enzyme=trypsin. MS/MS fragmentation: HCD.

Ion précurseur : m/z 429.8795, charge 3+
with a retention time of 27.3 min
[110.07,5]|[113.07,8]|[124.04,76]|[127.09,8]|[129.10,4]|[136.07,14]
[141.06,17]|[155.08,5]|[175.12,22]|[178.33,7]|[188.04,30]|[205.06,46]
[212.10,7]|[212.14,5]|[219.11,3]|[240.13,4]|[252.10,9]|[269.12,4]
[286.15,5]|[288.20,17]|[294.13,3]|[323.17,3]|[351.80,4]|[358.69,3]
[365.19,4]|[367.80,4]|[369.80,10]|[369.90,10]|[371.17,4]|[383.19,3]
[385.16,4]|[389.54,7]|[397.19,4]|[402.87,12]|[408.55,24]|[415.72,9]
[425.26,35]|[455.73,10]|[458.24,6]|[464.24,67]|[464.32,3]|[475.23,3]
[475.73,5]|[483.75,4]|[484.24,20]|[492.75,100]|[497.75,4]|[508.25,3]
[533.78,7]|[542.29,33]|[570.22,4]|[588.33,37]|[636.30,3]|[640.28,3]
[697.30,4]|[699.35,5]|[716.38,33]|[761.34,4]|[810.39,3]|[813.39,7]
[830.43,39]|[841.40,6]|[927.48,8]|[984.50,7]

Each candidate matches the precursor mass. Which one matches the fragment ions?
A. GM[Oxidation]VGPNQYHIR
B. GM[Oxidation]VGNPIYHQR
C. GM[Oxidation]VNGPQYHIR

A (GM[Oxidation]VGPNQYHIR).

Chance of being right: 0.99
Peak annotations:
110.07  H immonium
127.09  int(GP-CO)
136.07  Y immonium
141.06  b2-CH4SO
155.08  int(GP)
175.12  y1
205.06  b2
212.10  int(PN)
240.13  b3-CH4SO
269.12  int(GPN)
286.15  y4-NH3 2+
288.20  y2
358.69  y5 2+
408.55  precursor-CH4SO 3+
415.72  y6 2+
425.26  y3
455.73  y7-NH3 2+
464.24  y7 2+
484.24  y8-NH3 2+
492.75  y8 2+
508.25  b6-CH4SO
533.78  y9-NH3 2+
542.29  y9 2+
588.33  y4
640.28  int(PNQYH)
699.35  y5-NH3
716.38  y5
813.39  y6-NH3
830.43  y6
927.48  y7
984.50  y8